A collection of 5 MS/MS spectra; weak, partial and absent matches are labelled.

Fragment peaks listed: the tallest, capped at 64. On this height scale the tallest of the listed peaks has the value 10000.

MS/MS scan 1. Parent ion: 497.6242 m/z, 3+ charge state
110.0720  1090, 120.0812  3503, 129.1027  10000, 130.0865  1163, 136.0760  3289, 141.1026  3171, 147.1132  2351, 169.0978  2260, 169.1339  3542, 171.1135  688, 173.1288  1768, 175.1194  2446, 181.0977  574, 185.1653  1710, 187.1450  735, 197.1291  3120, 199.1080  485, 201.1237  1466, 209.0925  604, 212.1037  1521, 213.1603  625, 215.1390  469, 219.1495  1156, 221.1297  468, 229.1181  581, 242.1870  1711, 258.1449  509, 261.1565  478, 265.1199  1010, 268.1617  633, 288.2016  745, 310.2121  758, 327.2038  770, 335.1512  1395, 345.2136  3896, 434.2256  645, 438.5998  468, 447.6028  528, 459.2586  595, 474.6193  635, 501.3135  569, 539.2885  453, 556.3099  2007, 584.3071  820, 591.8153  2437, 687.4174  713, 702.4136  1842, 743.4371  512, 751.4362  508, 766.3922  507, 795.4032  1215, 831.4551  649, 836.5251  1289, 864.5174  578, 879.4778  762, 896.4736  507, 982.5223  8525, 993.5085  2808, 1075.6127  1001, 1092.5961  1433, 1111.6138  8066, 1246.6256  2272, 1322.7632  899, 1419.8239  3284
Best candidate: APVIKPS(+27.99)TLPNPTK
Est. probability: 55%
Other contenders: APVIKPST(+27.99)LPNPTK 30%
Explained peaks (first sequence):
110.0720  1090 = n/a, 120.0812  3503 = n/a, 129.1027  10000 = y1-H2O, 130.0865  1163 = y1-NH3, 136.0760  3289 = n/a, 141.1026  3171 = a2, 147.1132  2351 = y1, 169.0978  2260 = b2, 169.1339  3542 = n/a, 171.1135  688 = n/a, 173.1288  1768 = n/a, 175.1194  2446 = n/a, 181.0977  574 = n/a, 185.1653  1710 = n/a, 187.1450  735 = n/a, 197.1291  3120 = n/a, 199.1080  485 = n/a, 201.1237  1466 = n/a, 209.0925  604 = n/a, 212.1037  1521 = n/a, 213.1603  625 = n/a, 215.1390  469 = n/a, 219.1495  1156 = n/a, 221.1297  468 = y4-H2O(2+), 229.1181  581 = n/a, 242.1870  1711 = n/a, 258.1449  509 = n/a, 261.1565  478 = n/a, 265.1199  1010 = n/a, 268.1617  633 = n/a, 288.2016  745 = n/a, 310.2121  758 = PVI internal, 327.2038  770 = y3-H2O, 335.1512  1395 = n/a, 345.2136  3896 = y3, 434.2256  645 = n/a, 438.5998  468 = n/a, 447.6028  528 = n/a, 459.2586  595 = y4, 474.6193  635 = n/a, 501.3135  569 = n/a, 539.2885  453 = y5-NH3, 556.3099  2007 = y5, 584.3071  820 = n/a, 591.8153  2437 = n/a, 687.4174  713 = n/a, 702.4136  1842 = n/a, 743.4371  512 = n/a, 751.4362  508 = n/a, 766.3922  507 = n/a, 795.4032  1215 = n/a, 831.4551  649 = n/a, 836.5251  1289 = n/a, 864.5174  578 = n/a, 879.4778  762 = n/a, 896.4736  507 = n/a, 982.5223  8525 = y9, 993.5085  2808 = n/a, 1075.6127  1001 = n/a, 1092.5961  1433 = n/a, 1111.6138  8066 = n/a, 1246.6256  2272 = n/a, 1322.7632  899 = y12, 1419.8239  3284 = y13

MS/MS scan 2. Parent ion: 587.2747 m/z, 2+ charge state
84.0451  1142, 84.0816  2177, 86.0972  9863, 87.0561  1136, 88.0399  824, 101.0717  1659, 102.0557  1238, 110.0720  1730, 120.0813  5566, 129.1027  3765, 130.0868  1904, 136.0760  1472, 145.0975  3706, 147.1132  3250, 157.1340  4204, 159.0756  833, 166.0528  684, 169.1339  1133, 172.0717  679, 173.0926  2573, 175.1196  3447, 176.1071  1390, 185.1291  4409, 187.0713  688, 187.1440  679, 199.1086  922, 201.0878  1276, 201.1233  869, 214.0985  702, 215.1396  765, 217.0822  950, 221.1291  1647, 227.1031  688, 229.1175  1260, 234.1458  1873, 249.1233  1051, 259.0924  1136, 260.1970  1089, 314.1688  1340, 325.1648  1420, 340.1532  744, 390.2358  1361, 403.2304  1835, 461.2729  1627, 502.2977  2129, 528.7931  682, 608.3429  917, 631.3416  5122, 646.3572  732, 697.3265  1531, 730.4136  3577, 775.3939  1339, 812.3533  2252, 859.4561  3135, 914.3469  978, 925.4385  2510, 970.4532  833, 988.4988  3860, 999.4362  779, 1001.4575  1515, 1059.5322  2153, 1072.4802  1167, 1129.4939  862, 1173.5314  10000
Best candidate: TADEFEAQLK with a sodium ion in place of a proton (+21.982 Da) (unlocalised)
Est. probability: 40%
Explained peaks:
84.0451  1142 = imm(E-H2O), 84.0816  2177 = imm(K-NH3), 86.0972  9863 = imm(L/I), 87.0561  1136 = n/a, 88.0399  824 = imm(D), 101.0717  1659 = imm(Q), 102.0557  1238 = imm(E), 110.0720  1730 = n/a, 120.0813  5566 = imm(F), 129.1027  3765 = y1-H2O, 130.0868  1904 = y1-NH3, 136.0760  1472 = n/a, 145.0975  3706 = a2, 147.1132  3250 = y1, 157.1340  4204 = n/a, 159.0756  833 = n/a, 166.0528  684 = n/a, 169.1339  1133 = n/a, 172.0717  679 = n/a, 173.0926  2573 = b2, 175.1196  3447 = n/a, 176.1071  1390 = n/a, 185.1291  4409 = n/a, 187.0713  688 = n/a, 187.1440  679 = n/a, 199.1086  922 = n/a, 201.0878  1276 = n/a, 201.1233  869 = n/a, 214.0985  702 = n/a, 215.1396  765 = n/a, 217.0822  950 = n/a, 221.1291  1647 = n/a, 227.1031  688 = n/a, 229.1175  1260 = n/a, 234.1458  1873 = n/a, 249.1233  1051 = n/a, 259.0924  1136 = n/a, 260.1970  1089 = y2, 314.1688  1340 = n/a, 325.1648  1420 = n/a, 340.1532  744 = n/a, 390.2358  1361 = n/a, 403.2304  1835 = n/a, 461.2729  1627 = n/a, 502.2977  2129 = n/a, 528.7931  682 = n/a, 608.3429  917 = n/a, 631.3416  5122 = n/a, 646.3572  732 = n/a, 697.3265  1531 = n/a, 730.4136  3577 = n/a, 775.3939  1339 = n/a, 812.3533  2252 = n/a, 859.4561  3135 = n/a, 914.3469  978 = b8, 925.4385  2510 = n/a, 970.4532  833 = n/a, 988.4988  3860 = n/a, 999.4362  779 = n/a, 1001.4575  1515 = y8, 1059.5322  2153 = n/a, 1072.4802  1167 = n/a, 1129.4939  862 = n/a, 1173.5314  10000 = n/a

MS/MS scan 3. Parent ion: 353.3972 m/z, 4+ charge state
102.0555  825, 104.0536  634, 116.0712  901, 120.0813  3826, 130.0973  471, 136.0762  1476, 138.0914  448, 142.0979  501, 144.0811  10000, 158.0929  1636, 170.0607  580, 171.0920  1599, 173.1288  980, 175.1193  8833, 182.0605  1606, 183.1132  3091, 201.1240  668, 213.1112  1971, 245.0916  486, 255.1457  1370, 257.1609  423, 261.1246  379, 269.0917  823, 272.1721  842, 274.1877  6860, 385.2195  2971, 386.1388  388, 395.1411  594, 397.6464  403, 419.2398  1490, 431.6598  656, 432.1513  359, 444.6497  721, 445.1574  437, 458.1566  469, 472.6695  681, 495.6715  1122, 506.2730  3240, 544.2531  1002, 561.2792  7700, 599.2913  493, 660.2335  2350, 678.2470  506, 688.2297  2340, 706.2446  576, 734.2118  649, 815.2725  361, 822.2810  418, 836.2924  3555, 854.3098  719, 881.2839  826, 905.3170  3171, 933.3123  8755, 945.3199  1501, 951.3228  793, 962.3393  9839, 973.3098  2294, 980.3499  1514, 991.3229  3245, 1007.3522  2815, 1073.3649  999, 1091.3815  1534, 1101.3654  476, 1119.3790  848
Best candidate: EVFYEMNGEVR plus a calcium ion in place of two protons (+37.947 Da), site not determined
Est. probability: 40%
Explained peaks:
102.0555  825 = a1, 104.0536  634 = imm(M), 116.0712  901 = n/a, 120.0813  3826 = imm(F), 130.0973  471 = n/a, 136.0762  1476 = imm(Y), 138.0914  448 = n/a, 142.0979  501 = n/a, 144.0811  10000 = n/a, 158.0929  1636 = y1-NH3, 170.0607  580 = n/a, 171.0920  1599 = n/a, 173.1288  980 = n/a, 175.1193  8833 = y1, 182.0605  1606 = n/a, 183.1132  3091 = n/a, 201.1240  668 = a2, 213.1112  1971 = n/a, 245.0916  486 = n/a, 255.1457  1370 = n/a, 257.1609  423 = y2-NH3, 261.1246  379 = n/a, 269.0917  823 = n/a, 272.1721  842 = n/a, 274.1877  6860 = y2, 385.2195  2971 = y3-H2O, 386.1388  388 = n/a, 395.1411  594 = n/a, 397.6464  403 = n/a, 419.2398  1490 = n/a, 431.6598  656 = n/a, 432.1513  359 = MNGE internal, 444.6497  721 = n/a, 445.1574  437 = n/a, 458.1566  469 = n/a, 472.6695  681 = n/a, 495.6715  1122 = n/a, 506.2730  3240 = n/a, 544.2531  1002 = n/a, 561.2792  7700 = n/a, 599.2913  493 = n/a, 660.2335  2350 = n/a, 678.2470  506 = a5, 688.2297  2340 = b5-H2O, 706.2446  576 = b5, 734.2118  649 = n/a, 815.2725  361 = n/a, 822.2810  418 = n/a, 836.2924  3555 = n/a, 854.3098  719 = y7-H2O, 881.2839  826 = n/a, 905.3170  3171 = n/a, 933.3123  8755 = b7-H2O, 945.3199  1501 = n/a, 951.3228  793 = b7, 962.3393  9839 = n/a, 973.3098  2294 = n/a, 980.3499  1514 = n/a, 991.3229  3245 = b8-NH3, 1007.3522  2815 = n/a, 1073.3649  999 = n/a, 1091.3815  1534 = n/a, 1101.3654  476 = n/a, 1119.3790  848 = b9-H2O

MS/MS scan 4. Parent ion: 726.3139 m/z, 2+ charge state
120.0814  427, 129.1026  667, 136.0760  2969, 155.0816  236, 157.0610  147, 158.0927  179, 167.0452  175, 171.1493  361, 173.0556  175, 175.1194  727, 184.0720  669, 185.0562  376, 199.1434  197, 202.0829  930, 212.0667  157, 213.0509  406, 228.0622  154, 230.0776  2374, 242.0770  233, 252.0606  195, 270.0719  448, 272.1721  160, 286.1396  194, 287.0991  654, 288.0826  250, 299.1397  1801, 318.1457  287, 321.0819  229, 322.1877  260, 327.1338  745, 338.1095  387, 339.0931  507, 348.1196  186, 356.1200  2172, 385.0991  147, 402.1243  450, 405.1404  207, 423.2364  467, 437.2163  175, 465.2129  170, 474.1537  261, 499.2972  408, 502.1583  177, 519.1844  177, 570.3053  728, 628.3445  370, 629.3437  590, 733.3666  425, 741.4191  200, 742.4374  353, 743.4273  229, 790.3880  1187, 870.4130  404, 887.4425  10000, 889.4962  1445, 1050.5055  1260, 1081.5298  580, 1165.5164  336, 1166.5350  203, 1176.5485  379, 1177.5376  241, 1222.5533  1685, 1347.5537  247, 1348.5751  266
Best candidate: NDGS(+27.99)YPGYFTFR
Est. probability: 90%
Modified residues: formylation on S4
Bonds covered: 10 of 11
Explained peaks:
120.0814  427 = imm(F), 129.1026  667 = n/a, 136.0760  2969 = imm(Y), 155.0816  236 = PG internal, 157.0610  147 = n/a, 158.0927  179 = y1-NH3, 167.0452  175 = n/a, 171.1493  361 = n/a, 173.0556  175 = DG internal, 175.1194  727 = y1, 184.0720  669 = n/a, 185.0562  376 = n/a, 199.1434  197 = n/a, 202.0829  930 = a2, 212.0667  157 = b2-H2O, 213.0509  406 = b2-NH3, 228.0622  154 = n/a, 230.0776  2374 = b2, 242.0770  233 = n/a, 252.0606  195 = n/a, 270.0719  448 = b3-NH3, 272.1721  160 = n/a, 286.1396  194 = n/a, 287.0991  654 = b3, 288.0826  250 = DGS(+27.99) internal, 299.1397  1801 = n/a, 318.1457  287 = YPG internal, 321.0819  229 = n/a, 322.1877  260 = y2, 327.1338  745 = n/a, 338.1095  387 = n/a, 339.0931  507 = n/a, 348.1196  186 = n/a, 356.1200  2172 = n/a, 385.0991  147 = b4-NH3, 402.1243  450 = b4, 405.1404  207 = n/a, 423.2364  467 = y3, 437.2163  175 = n/a, 465.2129  170 = PGYF internal, 474.1537  261 = n/a, 499.2972  408 = n/a, 502.1583  177 = n/a, 519.1844  177 = n/a, 570.3053  728 = y4, 628.3445  370 = n/a, 629.3437  590 = n/a, 733.3666  425 = y5, 741.4191  200 = n/a, 742.4374  353 = n/a, 743.4273  229 = n/a, 790.3880  1187 = y6, 870.4130  404 = y7-NH3, 887.4425  10000 = y7, 889.4962  1445 = n/a, 1050.5055  1260 = y8, 1081.5298  580 = n/a, 1165.5164  336 = n/a, 1166.5350  203 = n/a, 1176.5485  379 = n/a, 1177.5376  241 = n/a, 1222.5533  1685 = y10, 1347.5537  247 = n/a, 1348.5751  266 = n/a

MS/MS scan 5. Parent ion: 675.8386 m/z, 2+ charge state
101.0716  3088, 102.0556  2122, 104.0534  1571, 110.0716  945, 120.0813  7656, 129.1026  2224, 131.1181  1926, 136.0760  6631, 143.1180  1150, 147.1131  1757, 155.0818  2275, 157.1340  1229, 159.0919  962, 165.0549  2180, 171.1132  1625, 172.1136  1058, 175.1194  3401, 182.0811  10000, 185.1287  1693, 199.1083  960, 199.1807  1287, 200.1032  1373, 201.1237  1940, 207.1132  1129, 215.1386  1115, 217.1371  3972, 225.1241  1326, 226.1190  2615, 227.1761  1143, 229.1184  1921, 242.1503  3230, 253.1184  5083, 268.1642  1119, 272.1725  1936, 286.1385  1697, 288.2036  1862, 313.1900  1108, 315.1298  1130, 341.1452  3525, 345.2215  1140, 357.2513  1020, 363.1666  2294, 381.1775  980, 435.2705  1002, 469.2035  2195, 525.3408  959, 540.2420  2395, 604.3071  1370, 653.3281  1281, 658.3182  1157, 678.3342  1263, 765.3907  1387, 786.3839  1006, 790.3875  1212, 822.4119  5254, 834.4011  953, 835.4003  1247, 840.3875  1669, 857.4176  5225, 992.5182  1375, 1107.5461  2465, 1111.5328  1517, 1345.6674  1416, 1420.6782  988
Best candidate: LGFPQDQAIQAY
Est. probability: 99%
Modified residues: none
Bonds covered: 7 of 11
Explained peaks:
101.0716  3088 = imm(Q), 102.0556  2122 = n/a, 104.0534  1571 = n/a, 110.0716  945 = n/a, 120.0813  7656 = imm(F), 129.1026  2224 = n/a, 131.1181  1926 = n/a, 136.0760  6631 = imm(Y), 143.1180  1150 = a2, 147.1131  1757 = n/a, 155.0818  2275 = n/a, 157.1340  1229 = n/a, 159.0919  962 = n/a, 165.0549  2180 = n/a, 171.1132  1625 = b2, 172.1136  1058 = n/a, 175.1194  3401 = n/a, 182.0811  10000 = y1, 185.1287  1693 = n/a, 199.1083  960 = n/a, 199.1807  1287 = n/a, 200.1032  1373 = n/a, 201.1237  1940 = n/a, 207.1132  1129 = n/a, 215.1386  1115 = n/a, 217.1371  3972 = n/a, 225.1241  1326 = n/a, 226.1190  2615 = n/a, 227.1761  1143 = n/a, 229.1184  1921 = n/a, 242.1503  3230 = n/a, 253.1184  5083 = y2, 268.1642  1119 = n/a, 272.1725  1936 = n/a, 286.1385  1697 = n/a, 288.2036  1862 = n/a, 313.1900  1108 = QAI internal, 315.1298  1130 = DQA internal, 341.1452  3525 = PQD internal, 345.2215  1140 = n/a, 357.2513  1020 = n/a, 363.1666  2294 = y3-H2O, 381.1775  980 = y3, 435.2705  1002 = n/a, 469.2035  2195 = PQDQ internal, 525.3408  959 = n/a, 540.2420  2395 = PQDQA internal, 604.3071  1370 = n/a, 653.3281  1281 = PQDQAI internal, 658.3182  1157 = b6, 678.3342  1263 = n/a, 765.3907  1387 = n/a, 786.3839  1006 = b7, 790.3875  1212 = n/a, 822.4119  5254 = n/a, 834.4011  953 = n/a, 835.4003  1247 = n/a, 840.3875  1669 = b8-NH3, 857.4176  5225 = b8, 992.5182  1375 = n/a, 1107.5461  2465 = n/a, 1111.5328  1517 = n/a, 1345.6674  1416 = n/a, 1420.6782  988 = n/a

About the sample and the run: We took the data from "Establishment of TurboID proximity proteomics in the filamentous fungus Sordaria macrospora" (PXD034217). Sample species: Sordaria macrospora. The proteins were cleaved with trypsin. Instrument: Q Exactive HF. Multiply charged fragments may be listed at their singly charged m/z, since the data were charge-deconvoluted.